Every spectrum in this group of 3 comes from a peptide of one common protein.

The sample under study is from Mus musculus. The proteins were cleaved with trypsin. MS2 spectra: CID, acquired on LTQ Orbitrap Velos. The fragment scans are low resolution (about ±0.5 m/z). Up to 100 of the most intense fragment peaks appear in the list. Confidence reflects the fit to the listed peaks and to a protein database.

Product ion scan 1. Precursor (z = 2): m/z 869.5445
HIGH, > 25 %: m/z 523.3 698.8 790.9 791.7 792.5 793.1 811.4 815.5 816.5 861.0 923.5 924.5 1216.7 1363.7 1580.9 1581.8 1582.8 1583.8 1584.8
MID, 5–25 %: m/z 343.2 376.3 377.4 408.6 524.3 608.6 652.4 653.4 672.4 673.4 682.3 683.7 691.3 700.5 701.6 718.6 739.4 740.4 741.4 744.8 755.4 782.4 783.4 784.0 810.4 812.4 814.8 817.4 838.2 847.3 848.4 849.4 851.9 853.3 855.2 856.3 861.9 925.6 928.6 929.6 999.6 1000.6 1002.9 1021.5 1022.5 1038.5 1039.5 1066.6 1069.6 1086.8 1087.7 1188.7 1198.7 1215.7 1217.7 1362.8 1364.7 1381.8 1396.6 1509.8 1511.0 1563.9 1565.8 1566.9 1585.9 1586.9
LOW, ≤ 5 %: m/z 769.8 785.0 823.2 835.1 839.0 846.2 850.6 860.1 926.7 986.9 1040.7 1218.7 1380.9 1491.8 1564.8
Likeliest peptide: (tmt)-LK(tmt)DIASEFK(tmt)
How sure: 0.99
Peaks accounted for: 815.5 [b3]; 923.5 [y6]; 523.3 [y2]; 698.8 [y8^2]; 1215.7 [b7]; 524.3 [y2 isotope]; 810.4 [y5]; 376.3 [y1]; 700.5 [b2]; 1038.5 [y7]; 928.6 [b4]; 739.4 [y4]; 999.6 [b5]; 929.6 [b4 isotope]; 1198.7 [b7-17]; 652.4 [y3]; 1362.8 [b8]; 672.4 [a2]; 1021.5 [y7-17]; 1086.8 [b6]; 377.4 [y1 isotope]; 343.2 [b1]; 1069.6 [b6-17]; 653.4 [y3 isotope]; 1022.5 [y7-17 isotope]

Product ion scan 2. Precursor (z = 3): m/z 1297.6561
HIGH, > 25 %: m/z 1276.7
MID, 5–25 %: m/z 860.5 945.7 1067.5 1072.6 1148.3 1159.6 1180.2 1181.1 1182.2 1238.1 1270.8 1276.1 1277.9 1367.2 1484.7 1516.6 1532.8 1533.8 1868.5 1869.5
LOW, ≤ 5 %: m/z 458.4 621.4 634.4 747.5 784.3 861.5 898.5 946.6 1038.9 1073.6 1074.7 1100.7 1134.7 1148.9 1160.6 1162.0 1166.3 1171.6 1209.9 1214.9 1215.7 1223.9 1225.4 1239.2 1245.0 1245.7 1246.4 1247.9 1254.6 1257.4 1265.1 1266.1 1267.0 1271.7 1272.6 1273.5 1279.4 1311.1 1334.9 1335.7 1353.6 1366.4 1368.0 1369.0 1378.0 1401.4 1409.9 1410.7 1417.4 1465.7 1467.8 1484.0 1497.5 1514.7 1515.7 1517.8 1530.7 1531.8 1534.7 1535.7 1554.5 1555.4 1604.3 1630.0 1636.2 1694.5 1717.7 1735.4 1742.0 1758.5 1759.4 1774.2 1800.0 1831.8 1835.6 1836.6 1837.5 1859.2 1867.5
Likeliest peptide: (tmt)-DIYYNNM(ox)EEIC(nem)GGEK(tmt)PYLSPDILEEK(tmt)
How sure: 0.99
Peaks accounted for: 1532.8 [y11]; 1180.2 [b15^2]; 945.7 [y12^2]; 1533.8 [y11 isotope]; 860.5 [y5]; 1072.6 [y7]; 1073.6 [y7 isotope]; 1272.6 [y9]; 1758.5 [b25^2]; 861.5 [y5 isotope]; 621.4 [b3]; 1554.5 [y22^2]; 898.5 [b5]; 1530.7 [b10]; 1531.8 [b10 isotope]; 1273.5 [y9 isotope]

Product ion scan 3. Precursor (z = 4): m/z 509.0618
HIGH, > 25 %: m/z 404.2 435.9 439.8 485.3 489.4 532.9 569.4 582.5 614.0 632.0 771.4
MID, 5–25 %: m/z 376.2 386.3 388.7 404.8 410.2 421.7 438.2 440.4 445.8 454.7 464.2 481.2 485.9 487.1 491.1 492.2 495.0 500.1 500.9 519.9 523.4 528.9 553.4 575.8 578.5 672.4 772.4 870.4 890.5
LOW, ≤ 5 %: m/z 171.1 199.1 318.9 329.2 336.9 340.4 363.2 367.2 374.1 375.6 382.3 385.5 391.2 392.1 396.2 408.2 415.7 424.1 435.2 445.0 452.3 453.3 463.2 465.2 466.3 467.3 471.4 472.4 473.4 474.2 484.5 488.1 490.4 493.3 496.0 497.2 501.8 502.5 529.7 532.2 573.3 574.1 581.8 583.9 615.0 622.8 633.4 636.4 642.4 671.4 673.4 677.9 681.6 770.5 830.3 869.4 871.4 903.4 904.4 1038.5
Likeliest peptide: (tmt)-DLDVVVVSVAGAFRK(tmt)
How sure: 0.99
Peaks accounted for: 532.9 [y8^2]; 582.5 [y9^2]; 632.0 [y10^2]; 435.9 [b6^2]; 569.4 [b9-18^2]; 489.4 [y7^2]; 439.8 [y6^2]; 485.3 [b7^2]; 614.0 [b10^2]; 404.2 [y5^2]; 771.4 [b5]; 421.7 [y10^3]; 386.3 [b5^2]; 672.4 [b4]; 528.9 [b8^2]; 870.4 [b6]; 388.7 [y9^3]; 578.5 [b9^2]; 519.9 [b8-18^2]; 376.2 [y1]; 772.4 [b5 isotope]; 642.4 [b11^2]; 673.4 [b4 isotope]; 681.6 [y11^2]; 677.9 [b12^2]; 573.3 [b3]; 871.4 [b6 isotope]

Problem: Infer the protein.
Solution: Atlastin-3 (Atl3, Q91YH5).

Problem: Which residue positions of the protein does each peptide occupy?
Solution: DLDVVVVSVAGAFRK (57-71), LKDIASEFK (282-290), DIYYNNMEEICGGEKPYLSPDILEEK (361-386).

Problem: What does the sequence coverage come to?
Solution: 9%, that is 50 of 541 residues.